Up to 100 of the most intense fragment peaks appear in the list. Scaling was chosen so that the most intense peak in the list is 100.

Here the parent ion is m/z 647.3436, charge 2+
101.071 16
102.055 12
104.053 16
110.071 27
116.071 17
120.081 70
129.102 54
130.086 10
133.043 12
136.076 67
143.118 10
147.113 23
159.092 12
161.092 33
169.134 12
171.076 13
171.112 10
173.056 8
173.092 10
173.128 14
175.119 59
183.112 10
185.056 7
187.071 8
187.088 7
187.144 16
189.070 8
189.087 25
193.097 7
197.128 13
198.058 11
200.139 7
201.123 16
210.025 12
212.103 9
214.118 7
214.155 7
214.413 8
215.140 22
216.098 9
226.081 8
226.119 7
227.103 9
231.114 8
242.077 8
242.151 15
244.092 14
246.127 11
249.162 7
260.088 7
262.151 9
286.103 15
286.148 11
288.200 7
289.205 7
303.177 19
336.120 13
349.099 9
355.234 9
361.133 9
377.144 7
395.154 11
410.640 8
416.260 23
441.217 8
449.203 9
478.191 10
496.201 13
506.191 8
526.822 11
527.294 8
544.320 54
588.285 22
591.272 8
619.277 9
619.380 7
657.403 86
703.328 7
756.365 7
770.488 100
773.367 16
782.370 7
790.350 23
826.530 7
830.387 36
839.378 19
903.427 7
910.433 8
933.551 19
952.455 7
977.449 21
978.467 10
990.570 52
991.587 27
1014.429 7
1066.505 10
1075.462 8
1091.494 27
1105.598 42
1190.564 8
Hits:
* TSDGYLLQIQR (prob. 99%)
PTMs: none; Molecular formula: C56H92N16O19; Calculated monoisotopic mass: 1292.6725 Da; Error: +0.1 ppm; Matched intensity: 42%; Neutral mass: 1292.673 Da; Stretches of unproven order: T1-S2
Peak identities:
m/z 175.119: y1
m/z 303.177: y2
m/z 416.260: y3
m/z 544.320: y4
m/z 657.403: y5
m/z 770.488: y6
m/z 933.551: y7
m/z 990.570: y8
m/z 1105.598: y9
m/z 189.087: b2
m/z 361.133: b4
m/z 286.148: y2-NH3
m/z 527.294: y4-NH3
m/z 171.076: b2-H2O
m/z 286.103: b3-H2O
m/z 506.191: b5-H2O
m/z 619.277: b6-H2O
m/z 161.092: a2
m/z 242.077: internal SDG-H2O
m/z 260.088: internal SDG
m/z 336.120: internal DGY
m/z 355.234: internal LLQ
m/z 449.203: internal DGYL
m/z 101.071: immonium Q
m/z 136.076: immonium Y

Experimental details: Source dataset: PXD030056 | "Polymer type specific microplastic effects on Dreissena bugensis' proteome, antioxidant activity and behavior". Organism(s): Dreissena rostriformis bugensis. Recorded for this sample: material: digestive gland. Digestion enzyme: trypsin. Data were collected on Q Exactive HF-X.